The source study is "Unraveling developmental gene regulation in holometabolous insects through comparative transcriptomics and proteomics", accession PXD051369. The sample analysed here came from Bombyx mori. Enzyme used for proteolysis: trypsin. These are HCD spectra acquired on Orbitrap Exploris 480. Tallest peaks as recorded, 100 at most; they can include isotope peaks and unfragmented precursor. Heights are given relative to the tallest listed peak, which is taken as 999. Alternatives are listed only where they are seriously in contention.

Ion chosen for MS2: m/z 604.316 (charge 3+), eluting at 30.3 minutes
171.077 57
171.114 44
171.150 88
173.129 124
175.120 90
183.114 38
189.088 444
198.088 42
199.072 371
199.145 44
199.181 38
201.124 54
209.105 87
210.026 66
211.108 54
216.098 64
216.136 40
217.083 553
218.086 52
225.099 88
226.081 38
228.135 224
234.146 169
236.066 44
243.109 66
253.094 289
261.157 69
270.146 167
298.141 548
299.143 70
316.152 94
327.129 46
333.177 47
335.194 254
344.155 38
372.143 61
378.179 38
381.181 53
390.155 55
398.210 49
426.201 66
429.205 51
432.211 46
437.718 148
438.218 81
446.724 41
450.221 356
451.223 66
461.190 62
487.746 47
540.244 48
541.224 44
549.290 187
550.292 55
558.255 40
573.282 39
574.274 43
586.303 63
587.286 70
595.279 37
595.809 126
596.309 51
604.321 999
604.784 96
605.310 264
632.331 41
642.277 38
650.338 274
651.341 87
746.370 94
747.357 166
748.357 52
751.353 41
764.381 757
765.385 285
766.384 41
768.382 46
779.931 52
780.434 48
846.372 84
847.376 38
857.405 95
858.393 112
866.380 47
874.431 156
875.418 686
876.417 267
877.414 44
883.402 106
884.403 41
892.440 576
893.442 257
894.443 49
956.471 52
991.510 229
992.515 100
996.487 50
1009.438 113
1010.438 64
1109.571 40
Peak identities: 261.157 [y2] | 398.210 [y3] | 768.382 [y6] | 883.402 [y7] | 996.487 [y8] | 1109.571 [y9] | 779.931 [y13^2+] | 253.094 [b2] | 390.155 [b3] | 461.190 [b4] | 574.274 [b5] | 650.338 [b11^2+] | 381.181 [y3-17] | 751.353 [y6-17] | 866.380 [y7-17] | 372.143 [b3-18] | 225.099 [a2] | 780.434 [y13^2+ isotope] | 884.403 [y7 isotope]
Rank 1: DHHALKLIDQQNHNK 0.99
Elemental formula: C77H123N27O24; Calculated mass: 1809.9234 Da; Bond coverage: 11 of 14; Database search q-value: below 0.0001; Residues the ladder does not order: D1-H2, N14-K15
Probably co-isolated: DTVQNTVDTSK (2+), giving 217.083 [b2] | 234.146 [y2] | 316.152 [b3] | 335.194 [y3] | 450.221 [y4] | 549.290 [y5] | 558.255 [b5] | 764.381 [y7] | 892.440 [y8] | 991.510 [y9]